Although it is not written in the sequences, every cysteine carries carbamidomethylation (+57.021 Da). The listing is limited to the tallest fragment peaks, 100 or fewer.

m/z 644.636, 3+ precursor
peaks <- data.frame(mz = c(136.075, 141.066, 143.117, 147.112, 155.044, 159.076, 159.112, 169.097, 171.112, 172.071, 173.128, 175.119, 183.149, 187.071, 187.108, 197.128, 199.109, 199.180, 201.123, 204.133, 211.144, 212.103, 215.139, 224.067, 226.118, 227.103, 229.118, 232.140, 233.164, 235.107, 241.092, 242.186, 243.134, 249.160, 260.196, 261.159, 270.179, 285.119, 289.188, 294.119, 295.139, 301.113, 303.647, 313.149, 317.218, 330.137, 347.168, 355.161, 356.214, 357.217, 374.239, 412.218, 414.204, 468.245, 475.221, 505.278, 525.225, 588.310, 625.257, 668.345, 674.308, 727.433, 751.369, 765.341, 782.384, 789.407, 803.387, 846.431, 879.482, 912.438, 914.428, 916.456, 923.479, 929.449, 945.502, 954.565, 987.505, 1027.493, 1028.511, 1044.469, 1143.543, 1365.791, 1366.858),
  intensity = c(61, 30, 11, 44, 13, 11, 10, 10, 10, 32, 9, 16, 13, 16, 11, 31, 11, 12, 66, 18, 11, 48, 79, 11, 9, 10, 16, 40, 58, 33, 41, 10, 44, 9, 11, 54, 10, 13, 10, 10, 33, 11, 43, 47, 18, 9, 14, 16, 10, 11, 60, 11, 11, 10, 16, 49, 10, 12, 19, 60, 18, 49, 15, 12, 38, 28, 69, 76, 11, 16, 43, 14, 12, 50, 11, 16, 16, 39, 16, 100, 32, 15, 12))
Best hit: GNSAPNTFVDFNYMGGIK (99%)
Modified residues: none | Calculated mass: 1930.8883 Da | Matched intensity: 36% | Bond coverage: 12 of 17 | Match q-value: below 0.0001 | Observed mass: 1930.886 Da | Order taken from the database: G1-N2, S3-A4, P5-F8
Fragment matches: [(136.075, "imm Y"), (147.112, "y1"), (155.044, "b2-NH3"), (159.112, "y3²⁺"), (172.071, "b2"), (241.092, "b3-H2O"), (242.186, "y2-H2O"), (260.196, "y2"), (295.139, "int(PNT-H2O)"), (313.149, "int(PNT)"), (317.218, "y3"), (330.137, "b4"), (357.217, "y4-NH3"), (374.239, "y4"), (505.278, "y5"), (625.257, "b7-NH3"), (668.345, "y6"), (674.308, "int(PNTFVD)"), (782.384, "y7"), (929.449, "y8"), (1044.469, "y9"), (1143.543, "y10")]

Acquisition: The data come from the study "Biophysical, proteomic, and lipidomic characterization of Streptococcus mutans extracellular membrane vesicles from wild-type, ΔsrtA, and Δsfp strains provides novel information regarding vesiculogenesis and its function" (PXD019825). The sample derives from Streptococcus mutans serotype C. Recorded for this sample: material: cytoplasmic membrane; medium: Terleckyj defined medium; genotype: srtA deletion. The proteins underwent trypsin digestion. Data were collected on Q Exactive HF.